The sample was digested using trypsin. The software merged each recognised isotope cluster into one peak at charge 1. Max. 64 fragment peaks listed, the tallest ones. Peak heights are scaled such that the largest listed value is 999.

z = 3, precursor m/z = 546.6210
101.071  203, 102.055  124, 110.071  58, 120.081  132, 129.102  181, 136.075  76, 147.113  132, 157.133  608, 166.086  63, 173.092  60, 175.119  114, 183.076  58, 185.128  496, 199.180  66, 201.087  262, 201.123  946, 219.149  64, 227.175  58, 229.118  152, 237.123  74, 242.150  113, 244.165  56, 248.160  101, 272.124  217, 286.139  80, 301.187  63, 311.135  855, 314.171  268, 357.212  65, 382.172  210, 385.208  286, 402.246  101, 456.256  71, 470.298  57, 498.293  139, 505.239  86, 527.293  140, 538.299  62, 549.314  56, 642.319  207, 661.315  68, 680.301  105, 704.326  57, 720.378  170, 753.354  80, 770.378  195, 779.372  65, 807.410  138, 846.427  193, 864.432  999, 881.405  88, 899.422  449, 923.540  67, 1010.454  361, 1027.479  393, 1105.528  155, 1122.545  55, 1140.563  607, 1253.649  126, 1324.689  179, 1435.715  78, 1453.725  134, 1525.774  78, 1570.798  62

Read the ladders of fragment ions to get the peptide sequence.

The precursor is at m/z 546.6210, its charge is 3+, and its neutral mass is 1636.841 Da.

y ions: C-terminus first, starting mass water plus a proton (19.018):
y1 147.113: +128.095 = K
y2 248.160: +101.047 = T
y4 456.256: +208.096 = a gap that fits A + H (order open)
y5 527.293: +71.037 = A
y6 642.319: +115.026 = D
y7 770.378: +128.059 = Q
y8 899.422: +129.044 = E
y9 1027.479: +128.057 = Q
y10 1140.563: +113.084 = L/I
y12 1324.689: +184.126 = a gap that fits A + L/I (order open)
y13 1453.725: +129.036 = E
From the end of the y ladder to the whole peptide (MH+): 184.12 = a gap that fits A + L/I (order open)

The b ions, taken from the N-terminus, build up from a proton (1.007):
b2 185.128: +184.121 = a gap that fits A + L/I (order open)
b3 314.171: +129.043 = E
b4 385.208: +71.037 = A
b5 498.293: +113.085 = L/I

From these steps alone: (184.121 Da)EALLQEQDA(208.096 Da)TK. Leu and Ile weigh the same, so both are written L.

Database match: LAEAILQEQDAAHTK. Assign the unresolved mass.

The gap of 184.121 is LA, calculated 184.121.
The gap of 208.096 is AH, calculated 208.096.
Its calculated mass is 1636.842 Da, and the precursor gives 1636.841.

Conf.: 0.99
Marked peaks: 147.113 -> y(1); 248.160 -> y(2); 456.256 -> y(4); 527.293 -> y(5); 642.319 -> y(6); 770.378 -> y(7); 899.422 -> y(8); 1027.479 -> y(9); 1140.563 -> y(10); 1324.689 -> y(12); 1453.725 -> y(13); 185.128 -> b(2); 314.171 -> b(3); 385.208 -> b(4); 498.293 -> b(5); 129.102 -> y(1)-H2O; 753.354 -> y(7)-NH3; 881.405 -> y(8)-H2O; 1010.454 -> y(9)-NH3; 505.239 -> y(9)-H2O^2; 1122.545 -> y(10)-H2O; 1435.715 -> y(13)-H2O; 157.133 -> a(2); 357.212 -> a(4); 470.298 -> a(5); 173.092 -> int(AE-CO); 183.076 -> int(AE-H2O); 199.180 -> int(IL-CO); 201.087 -> int(AE); 227.175 -> int(IL); 242.150 -> int(LQ); 272.124 -> int(AEA); 101.071 -> immonium Q; 102.055 -> immonium E; 110.071 -> immonium H